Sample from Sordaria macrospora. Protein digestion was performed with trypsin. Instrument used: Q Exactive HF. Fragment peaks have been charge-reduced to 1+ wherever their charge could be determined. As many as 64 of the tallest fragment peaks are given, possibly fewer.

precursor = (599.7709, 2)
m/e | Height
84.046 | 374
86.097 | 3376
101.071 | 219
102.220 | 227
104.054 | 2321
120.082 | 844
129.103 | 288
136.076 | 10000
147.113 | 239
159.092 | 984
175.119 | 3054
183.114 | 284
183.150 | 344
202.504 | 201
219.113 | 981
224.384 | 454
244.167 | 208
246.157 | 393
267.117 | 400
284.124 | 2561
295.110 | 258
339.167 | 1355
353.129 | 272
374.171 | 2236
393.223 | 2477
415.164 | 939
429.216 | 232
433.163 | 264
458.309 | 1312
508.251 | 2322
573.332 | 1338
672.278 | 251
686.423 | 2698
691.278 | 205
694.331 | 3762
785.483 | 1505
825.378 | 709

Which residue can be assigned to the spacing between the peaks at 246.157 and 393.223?
A residue mass of 147.068, that of phenylalanine (F), matches the observed gap of 147.066.

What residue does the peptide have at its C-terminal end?
Arginine, i.e. R.

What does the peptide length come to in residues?
It has 9 residues.

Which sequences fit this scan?
(pyro)-QVYMWDFAR
Match probability: 99%

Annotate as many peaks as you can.
136.08 → imm Y
694.33 → y5
175.12 → y1
393.22 → y3
508.25 → y4
104.05 → imm M
374.17 → b3
159.09 → imm W
219.11 → internal FA
120.08 → imm F
825.38 → y6
267.12 → internal YM-CO
246.16 → y2
84.05 → a1
183.11 → a2
295.11 → internal YM
101.07 → imm Q

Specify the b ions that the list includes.
b3.